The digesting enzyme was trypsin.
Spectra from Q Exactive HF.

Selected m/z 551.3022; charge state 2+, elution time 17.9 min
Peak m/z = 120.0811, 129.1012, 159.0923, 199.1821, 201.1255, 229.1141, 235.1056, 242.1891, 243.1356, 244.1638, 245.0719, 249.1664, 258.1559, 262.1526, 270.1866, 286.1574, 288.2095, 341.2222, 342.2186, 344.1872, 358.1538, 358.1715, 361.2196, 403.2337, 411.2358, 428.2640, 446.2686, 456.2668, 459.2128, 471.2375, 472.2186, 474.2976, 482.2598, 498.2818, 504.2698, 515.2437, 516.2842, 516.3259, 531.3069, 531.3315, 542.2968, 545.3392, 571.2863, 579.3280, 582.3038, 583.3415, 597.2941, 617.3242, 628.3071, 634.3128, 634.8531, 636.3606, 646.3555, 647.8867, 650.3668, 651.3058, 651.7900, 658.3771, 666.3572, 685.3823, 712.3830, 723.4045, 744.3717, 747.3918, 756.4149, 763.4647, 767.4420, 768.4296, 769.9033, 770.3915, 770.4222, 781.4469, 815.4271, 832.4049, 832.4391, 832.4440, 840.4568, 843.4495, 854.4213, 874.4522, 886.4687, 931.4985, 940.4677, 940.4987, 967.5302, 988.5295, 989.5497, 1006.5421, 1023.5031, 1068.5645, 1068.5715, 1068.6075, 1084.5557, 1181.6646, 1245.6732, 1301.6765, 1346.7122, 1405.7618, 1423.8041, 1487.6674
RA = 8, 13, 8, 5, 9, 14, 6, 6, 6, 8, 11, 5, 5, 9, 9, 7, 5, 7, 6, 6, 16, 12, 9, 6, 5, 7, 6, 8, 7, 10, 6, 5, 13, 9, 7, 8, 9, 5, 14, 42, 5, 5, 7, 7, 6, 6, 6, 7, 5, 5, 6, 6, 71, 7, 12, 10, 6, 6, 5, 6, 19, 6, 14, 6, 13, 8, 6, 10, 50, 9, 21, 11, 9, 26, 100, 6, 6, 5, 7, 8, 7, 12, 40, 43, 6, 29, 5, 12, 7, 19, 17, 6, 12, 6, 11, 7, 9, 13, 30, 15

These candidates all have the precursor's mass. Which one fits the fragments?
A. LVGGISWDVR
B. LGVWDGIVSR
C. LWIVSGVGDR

B
In terms of matched b and y ions, the counts are 3 for A, 13 for B and 1 for C.

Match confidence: 0.99
Fragment ions: 832.44 is y7, 646.36 is y6, 531.33 is y5, 988.53 is y9, 931.50 is y8, 262.15 is y2, 270.19 is b3, 361.22 is y3, 456.27 is b4, 159.09 is immonium W, 571.29 is b5, 472.22 is int WDGI, 242.19 is a3, 840.46 is b8, 344.19 is y3-NH3, 474.30 is y4, 542.30 is precursor-H2O++, 628.31 is b6